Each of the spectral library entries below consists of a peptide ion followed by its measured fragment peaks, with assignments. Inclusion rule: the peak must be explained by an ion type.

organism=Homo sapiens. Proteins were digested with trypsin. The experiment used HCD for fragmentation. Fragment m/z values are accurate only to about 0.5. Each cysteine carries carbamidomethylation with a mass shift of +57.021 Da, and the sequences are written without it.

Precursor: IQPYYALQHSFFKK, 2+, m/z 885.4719
214.13	126	a2
225.17	575	b2-NH3
242.15	999	b2
257.27	62	y2-H2O
275.20	271	y2
339.14	72	b3
422.19	108	y3
569.35	117	y4
647.27	155	b5-H2O
656.39	193	y5
665.48	64	b5
718.41	59	b6-H2O
719.40	61	b6-NH3
736.40	109	b6
793.58	282	y6
904.52	236	y7-NH3
905.54	136	y7-NH3+i
921.63	206	y7
959.57	60	b8-H2O
960.53	110	b8-NH3
1034.66	170	y8
1105.66	347	y9
Confidence: 99%

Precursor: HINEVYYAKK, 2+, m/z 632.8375
223.21	999	a2
251.18	469	b2
257.22	54	y2-H2O
275.27	177	y2
346.30	143	y3
365.25	33	b3
466.28	23	a4
494.30	125	b4
509.37	105	y4
565.45	50	a5
593.39	196	b5
594.35	15	b5+i
672.57	136	y5
728.43	41	a6
756.41	226	b6
771.46	56	y6
891.51	44	a7
900.56	61	y7
919.54	170	b7
962.49	46	a8
990.53	169	b8
991.58	14	b8+i
996.59	31	y8-H2O
997.57	47	y8-NH3
1014.59	635	y8
1015.51	69	y8+i
1127.72	188	y9
Confidence: 99%

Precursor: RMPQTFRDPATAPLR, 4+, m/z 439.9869
260.39	46	a2
288.41	307	y2
368.40	137	b3-NH3 or y3-NH3
385.46	814	y3
386.46	106	y3+i
456.45	186	y4
457.44	32	y4+i
459.55	93	b7^2
513.38	88	b4
514.52	16	b4+i
517.04	999	b8^2
539.48	21	y5-H2O
557.39	361	y5
558.47	52	y5+i
565.49	263	b9^2
572.57	38	y10^2
601.02	364	b10^2
628.43	30	y6
642.57	436	b11-H2O^2
725.51	31	y7
761.48	26	b6
Confidence: 99%

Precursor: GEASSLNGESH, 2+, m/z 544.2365
225.16	208	y2-H2O
243.14	900	y2
258.18	378	b3
317.21	48	a4
327.18	80	b4-H2O
345.13	116	b4
414.21	144	b5-H2O
429.14	407	y4
432.20	49	b5
442.37	84	y9-H2O^2
526.25	365	y5-NH3
656.35	460	y6
659.31	44	b7
698.43	99	b8-H2O
743.41	999	y7
830.47	789	y8
831.56	56	y8+i
884.38	98	y9-NH3
885.37	46	y9-NH3+i
901.47	666	y9
902.38	55	y9+i
Confidence: 99%

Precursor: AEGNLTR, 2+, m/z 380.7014
201.11	172	b2
240.15	80	b3-H2O
258.12	58	b3
259.15	126	y2-NH3
276.23	235	y2
345.24	135	y6^2
354.17	23	b4-H2O
389.31	133	y3
468.24	25	b5-NH3
486.29	97	y4-NH3
503.37	86	y4
504.23	30	y4+i
543.38	81	y5-NH3
560.35	999	y5
561.37	106	y5+i
689.40	155	y6
Confidence: 98%

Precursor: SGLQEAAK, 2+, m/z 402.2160
200.21	124	y2-H2O
201.14	143	y2-NH3
218.17	433	y2
230.14	126	a3
240.19	353	b3-H2O
258.16	404	b3
289.23	725	y3
418.29	742	y4
419.14	82	y4+i
546.32	999	y5
547.27	106	y5+i
657.38	82	b7
659.44	486	y6
660.43	77	y6+i
699.40	85	y7-NH3
716.48	430	y7
Confidence: 99%